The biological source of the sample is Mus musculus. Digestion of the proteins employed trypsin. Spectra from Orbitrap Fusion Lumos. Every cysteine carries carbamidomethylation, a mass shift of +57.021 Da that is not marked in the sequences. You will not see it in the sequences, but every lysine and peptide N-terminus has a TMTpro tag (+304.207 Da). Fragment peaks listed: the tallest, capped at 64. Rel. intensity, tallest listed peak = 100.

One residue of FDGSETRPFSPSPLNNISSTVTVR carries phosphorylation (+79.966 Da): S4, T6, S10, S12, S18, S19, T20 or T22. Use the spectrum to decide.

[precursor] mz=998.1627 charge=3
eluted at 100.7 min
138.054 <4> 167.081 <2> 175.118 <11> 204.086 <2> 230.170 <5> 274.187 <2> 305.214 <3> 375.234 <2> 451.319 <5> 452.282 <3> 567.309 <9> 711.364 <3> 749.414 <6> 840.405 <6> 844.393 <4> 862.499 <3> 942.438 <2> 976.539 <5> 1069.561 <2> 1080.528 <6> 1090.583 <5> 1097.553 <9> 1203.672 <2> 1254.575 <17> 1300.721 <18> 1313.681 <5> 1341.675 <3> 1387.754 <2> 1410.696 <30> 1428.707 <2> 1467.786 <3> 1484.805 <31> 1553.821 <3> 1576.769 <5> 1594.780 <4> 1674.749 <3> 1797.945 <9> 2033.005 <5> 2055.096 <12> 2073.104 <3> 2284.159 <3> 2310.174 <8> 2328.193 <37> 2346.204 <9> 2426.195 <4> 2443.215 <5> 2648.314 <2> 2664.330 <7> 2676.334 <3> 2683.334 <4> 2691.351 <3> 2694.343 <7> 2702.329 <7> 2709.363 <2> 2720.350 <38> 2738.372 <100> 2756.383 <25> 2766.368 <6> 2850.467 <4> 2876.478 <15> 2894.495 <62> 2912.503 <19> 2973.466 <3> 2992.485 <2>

S10 carries the modification: FDGSETRPFS(ph)PSPLNNISSTVTVR. The modification must be on S10, not on S12, to fit y13 at 1387.754 and y14 at 1484.805. When tested against b7 at 1097.553 and b9 at 1341.675, the placement at S10 holds and the placement at T6 does not. Ion evidence (b5 at 840.405, b7 at 1097.553 and b9 at 1341.675) fits S10, not S4.

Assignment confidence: secure
Peaks accounted for: 175.118 [y1] | 274.187 [y2] | 305.214 [tag ion] | 375.234 [y3] | 452.282 [b1] | 567.309 [b2] | 711.364 [b4] | 749.414 [y7] | 840.405 [b5] | 862.499 [y8] | 976.539 [y9] | 1069.561 [a7] | 1080.528 [b7-NH3] | 1090.583 [y10] | 1097.553 [b7] | 1203.672 [y11] | 1300.721 [y12] | 1313.681 [a9] | 1341.675 [b9] | 1387.754 [y13] | 1410.696 [b10-H3PO4] | 1467.786 [y14-NH3] | 1484.805 [y14] | 1553.821 [y15-H3PO4] | 1594.780 [b12-H3PO4] | 1674.749 [b12-H2O] | 1797.945 [y17-H3PO4] | 2033.005 [b16-H3PO4] | 2055.096 [y19-H3PO4] | 2328.193 [y22-H3PO4] | 2443.215 [y23-H3PO4] | 2992.485 [parent]